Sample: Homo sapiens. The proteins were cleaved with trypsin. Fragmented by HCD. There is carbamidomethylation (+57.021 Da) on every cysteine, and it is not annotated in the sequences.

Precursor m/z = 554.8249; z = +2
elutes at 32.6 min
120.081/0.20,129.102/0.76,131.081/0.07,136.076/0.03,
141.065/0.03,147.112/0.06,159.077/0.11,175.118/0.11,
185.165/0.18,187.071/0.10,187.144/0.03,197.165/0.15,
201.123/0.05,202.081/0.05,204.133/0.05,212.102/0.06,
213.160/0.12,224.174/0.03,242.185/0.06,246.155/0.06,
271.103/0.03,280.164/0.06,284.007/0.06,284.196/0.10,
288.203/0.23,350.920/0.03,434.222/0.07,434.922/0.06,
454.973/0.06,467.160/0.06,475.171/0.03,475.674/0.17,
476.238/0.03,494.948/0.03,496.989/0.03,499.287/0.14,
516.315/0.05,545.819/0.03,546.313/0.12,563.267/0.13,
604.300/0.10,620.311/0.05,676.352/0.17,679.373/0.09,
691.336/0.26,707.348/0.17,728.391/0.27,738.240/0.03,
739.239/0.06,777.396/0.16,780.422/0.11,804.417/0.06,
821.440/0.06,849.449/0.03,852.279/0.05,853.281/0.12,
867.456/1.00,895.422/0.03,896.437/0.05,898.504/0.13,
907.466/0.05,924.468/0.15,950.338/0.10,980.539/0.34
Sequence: KISTYVQ[+0.9840]IR (prob. 90%)
Modifications: deamidation on Q7; Calculated monoisotopic mass: 1107.6288 Da; Matched intensity: 33%; Bonds covered: 7 of 8; Source protein: TBCC domain-containing protein 1 (TBCCD1, Q9NVR7); Organism: Homo sapiens; Observed mass: 1107.635 Da; Stretches of unproven order: V6-Q7
Fragment assignments: [(136.076, "immonium Y"), (175.118, "y1"), (224.174, "b2-H2O"), (242.185, "b2"), (288.203, "y2"), (499.287, "y4-NH3"), (516.315, "y4"), (545.819, "parent-H2O++"), (546.313, "parent-NH3++"), (679.373, "y5"), (780.422, "y6"), (804.417, "b7-NH3"), (821.440, "b7"), (849.449, "y7-H2O"), (867.456, "y7"), (980.539, "y8")]